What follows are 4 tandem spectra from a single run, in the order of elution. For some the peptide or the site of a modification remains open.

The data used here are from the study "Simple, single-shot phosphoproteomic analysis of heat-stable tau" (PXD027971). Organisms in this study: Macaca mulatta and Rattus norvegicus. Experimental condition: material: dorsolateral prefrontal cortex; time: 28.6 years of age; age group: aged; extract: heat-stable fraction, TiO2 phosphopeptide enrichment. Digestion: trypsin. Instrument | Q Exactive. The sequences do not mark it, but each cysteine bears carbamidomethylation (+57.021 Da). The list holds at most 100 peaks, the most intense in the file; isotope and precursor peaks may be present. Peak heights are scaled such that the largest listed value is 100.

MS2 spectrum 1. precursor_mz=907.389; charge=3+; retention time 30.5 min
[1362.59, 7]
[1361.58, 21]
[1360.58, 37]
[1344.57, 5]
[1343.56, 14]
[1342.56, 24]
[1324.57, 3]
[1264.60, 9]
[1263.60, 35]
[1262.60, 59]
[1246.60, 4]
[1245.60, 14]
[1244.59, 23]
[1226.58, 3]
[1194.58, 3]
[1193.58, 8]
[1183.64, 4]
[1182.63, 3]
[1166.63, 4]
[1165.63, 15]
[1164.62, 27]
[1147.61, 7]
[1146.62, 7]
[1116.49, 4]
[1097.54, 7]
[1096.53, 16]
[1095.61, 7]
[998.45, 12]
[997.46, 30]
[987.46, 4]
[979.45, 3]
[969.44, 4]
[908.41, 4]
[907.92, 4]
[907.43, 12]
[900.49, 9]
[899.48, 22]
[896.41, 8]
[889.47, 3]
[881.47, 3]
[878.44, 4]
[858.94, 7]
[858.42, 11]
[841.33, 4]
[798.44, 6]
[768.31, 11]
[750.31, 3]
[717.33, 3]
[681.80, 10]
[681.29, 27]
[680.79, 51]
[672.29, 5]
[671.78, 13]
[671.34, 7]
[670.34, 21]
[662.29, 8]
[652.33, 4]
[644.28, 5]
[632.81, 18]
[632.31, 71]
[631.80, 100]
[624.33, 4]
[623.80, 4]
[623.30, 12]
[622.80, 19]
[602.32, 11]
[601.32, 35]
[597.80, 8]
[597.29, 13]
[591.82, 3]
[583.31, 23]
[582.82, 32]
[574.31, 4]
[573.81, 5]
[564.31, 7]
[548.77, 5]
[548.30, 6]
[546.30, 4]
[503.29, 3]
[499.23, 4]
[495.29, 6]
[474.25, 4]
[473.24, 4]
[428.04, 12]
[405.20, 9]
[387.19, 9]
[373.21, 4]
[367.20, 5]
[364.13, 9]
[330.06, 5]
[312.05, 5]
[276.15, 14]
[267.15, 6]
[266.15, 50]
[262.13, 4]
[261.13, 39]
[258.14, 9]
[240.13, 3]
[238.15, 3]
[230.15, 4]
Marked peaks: no assignments
Suggested sequence: unassigned
Neutral mass: 2719.145 Da

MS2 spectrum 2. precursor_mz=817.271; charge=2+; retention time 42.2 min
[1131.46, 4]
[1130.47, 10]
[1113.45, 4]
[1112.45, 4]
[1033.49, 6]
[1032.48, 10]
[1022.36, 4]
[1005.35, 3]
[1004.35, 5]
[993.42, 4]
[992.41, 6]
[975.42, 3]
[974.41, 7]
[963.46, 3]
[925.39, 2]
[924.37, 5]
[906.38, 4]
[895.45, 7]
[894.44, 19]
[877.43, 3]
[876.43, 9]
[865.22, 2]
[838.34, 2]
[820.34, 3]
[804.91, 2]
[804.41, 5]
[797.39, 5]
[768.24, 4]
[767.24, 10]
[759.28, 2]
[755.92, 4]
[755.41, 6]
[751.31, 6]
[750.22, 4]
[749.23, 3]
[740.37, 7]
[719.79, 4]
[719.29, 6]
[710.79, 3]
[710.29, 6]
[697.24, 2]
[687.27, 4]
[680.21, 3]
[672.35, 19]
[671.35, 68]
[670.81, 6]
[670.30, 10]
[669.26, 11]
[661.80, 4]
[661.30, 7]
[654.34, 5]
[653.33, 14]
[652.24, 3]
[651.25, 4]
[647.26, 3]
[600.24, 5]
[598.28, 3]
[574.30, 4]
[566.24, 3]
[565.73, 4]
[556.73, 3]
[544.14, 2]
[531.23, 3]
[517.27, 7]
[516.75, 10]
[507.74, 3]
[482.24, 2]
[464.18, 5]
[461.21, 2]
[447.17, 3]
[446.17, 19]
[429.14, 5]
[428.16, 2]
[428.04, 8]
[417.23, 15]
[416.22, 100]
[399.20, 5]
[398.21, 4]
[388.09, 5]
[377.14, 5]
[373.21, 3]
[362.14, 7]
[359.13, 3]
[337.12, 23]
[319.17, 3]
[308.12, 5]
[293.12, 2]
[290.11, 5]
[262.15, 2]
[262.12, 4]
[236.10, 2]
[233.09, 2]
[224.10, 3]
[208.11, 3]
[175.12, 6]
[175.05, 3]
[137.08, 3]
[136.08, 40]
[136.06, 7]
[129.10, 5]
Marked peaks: no assignments
Suggested sequence: unidentified
Neutral mass: 1632.527 Da

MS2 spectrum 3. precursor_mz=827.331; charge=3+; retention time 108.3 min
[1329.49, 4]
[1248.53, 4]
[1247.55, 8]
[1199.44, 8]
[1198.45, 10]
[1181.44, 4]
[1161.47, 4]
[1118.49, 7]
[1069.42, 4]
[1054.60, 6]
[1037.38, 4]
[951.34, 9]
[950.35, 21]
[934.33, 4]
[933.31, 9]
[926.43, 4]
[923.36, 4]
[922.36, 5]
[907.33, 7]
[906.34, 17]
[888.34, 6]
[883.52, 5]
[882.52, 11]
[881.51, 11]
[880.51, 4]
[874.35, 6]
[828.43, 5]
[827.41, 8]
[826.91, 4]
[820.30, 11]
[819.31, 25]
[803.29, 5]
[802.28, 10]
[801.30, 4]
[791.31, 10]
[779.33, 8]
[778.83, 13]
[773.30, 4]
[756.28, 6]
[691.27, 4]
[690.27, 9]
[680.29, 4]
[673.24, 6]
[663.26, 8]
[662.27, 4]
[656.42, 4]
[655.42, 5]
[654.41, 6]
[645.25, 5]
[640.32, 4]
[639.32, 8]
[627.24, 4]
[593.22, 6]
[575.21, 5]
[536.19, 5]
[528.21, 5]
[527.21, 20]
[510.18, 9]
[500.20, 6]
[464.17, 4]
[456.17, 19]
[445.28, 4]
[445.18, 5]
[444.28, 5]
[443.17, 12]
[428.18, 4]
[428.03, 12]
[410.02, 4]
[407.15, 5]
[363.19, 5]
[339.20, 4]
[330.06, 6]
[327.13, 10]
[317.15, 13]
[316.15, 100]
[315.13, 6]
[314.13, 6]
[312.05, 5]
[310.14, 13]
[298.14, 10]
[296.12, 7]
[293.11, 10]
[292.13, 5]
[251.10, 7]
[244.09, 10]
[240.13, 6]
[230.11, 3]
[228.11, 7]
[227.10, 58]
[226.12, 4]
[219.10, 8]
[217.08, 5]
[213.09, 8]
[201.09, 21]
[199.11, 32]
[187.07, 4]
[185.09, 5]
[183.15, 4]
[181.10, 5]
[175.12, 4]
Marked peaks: no assignments
Suggested sequence: unknown
Neutral mass: 2478.971 Da

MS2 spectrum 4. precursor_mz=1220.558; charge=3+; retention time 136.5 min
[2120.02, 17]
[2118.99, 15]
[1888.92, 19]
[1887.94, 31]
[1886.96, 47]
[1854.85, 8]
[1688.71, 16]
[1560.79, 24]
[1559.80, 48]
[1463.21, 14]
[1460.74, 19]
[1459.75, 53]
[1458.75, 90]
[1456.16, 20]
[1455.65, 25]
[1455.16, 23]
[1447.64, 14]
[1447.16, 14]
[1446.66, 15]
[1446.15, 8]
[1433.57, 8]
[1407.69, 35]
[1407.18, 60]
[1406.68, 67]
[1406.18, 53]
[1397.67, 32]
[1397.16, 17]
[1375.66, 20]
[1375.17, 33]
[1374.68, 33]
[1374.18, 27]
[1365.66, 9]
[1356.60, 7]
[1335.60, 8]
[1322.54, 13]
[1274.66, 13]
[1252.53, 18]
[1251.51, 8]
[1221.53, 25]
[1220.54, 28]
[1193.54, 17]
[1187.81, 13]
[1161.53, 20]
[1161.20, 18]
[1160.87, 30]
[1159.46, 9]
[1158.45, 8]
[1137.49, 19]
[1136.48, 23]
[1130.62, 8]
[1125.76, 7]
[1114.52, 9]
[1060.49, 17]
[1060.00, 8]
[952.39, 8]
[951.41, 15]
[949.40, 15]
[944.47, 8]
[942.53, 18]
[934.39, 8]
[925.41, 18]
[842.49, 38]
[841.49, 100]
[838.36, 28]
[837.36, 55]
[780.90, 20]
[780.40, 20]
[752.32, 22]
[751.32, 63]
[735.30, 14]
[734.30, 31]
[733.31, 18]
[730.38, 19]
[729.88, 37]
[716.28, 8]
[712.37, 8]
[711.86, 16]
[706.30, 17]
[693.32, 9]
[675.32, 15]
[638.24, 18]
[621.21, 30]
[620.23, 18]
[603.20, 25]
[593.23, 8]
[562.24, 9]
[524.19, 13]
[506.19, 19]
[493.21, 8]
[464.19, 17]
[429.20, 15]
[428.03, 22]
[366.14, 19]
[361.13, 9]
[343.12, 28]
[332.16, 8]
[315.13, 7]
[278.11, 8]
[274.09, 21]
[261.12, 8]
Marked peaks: 841.49 = y8+; 942.53 = y9+; 1130.62 = y11+; 1274.66 = y13+; 1458.75 = y15+; 729.88 = y15++; 1559.80 = y16+; 780.40 = y16++; 1455.16 = y27++; 361.13 = b4+; 524.19 = b5+; 638.24 = b6+; 751.32 = b7+; 1406.18 = y27-H3PO4++; 1446.15 = y27-H2O++; 343.12 = b4-H2O+; 506.19 = b5-H2O+; 620.23 = b6-H2O+; 621.21 = b6-NH3+; 733.31 = b7-H2O+; 734.30 = b7-NH3+; 1220.54 = precursor+++; 278.11 = int. YN; 429.20 = int. PTET; 493.21 = int. PTFM(ox); 693.32 = int. PTFM(ox)SL; 730.38 = y15++ M+1; 735.30 = b7-NH3+ M+1; 752.32 = b7+ M+1; 780.90 = y16++ M+1; 842.49 = y8+ M+1; 1406.68 = y27-H3PO4++ M+1; 1407.18 = y27-H3PO4++ M+2; 1446.66 = y27-H2O++ M+1; 1447.16 = y27-H2O++ M+2; 1459.75 = y15+ M+1; 1560.79 = y16+ M+1
Suggested sequence: SGSEYNLPTFM(ox)SLYS(ph)PTETPSGSSTTPSSGRPLK
Confidence in the match: 80%
Alternatives: SGSEYNLPTFM(ox)S(ph)LYSPTETPSGSSTTPSSGRPLK, 5%
Localization is not certain.
Neutral mass: 3658.652 Da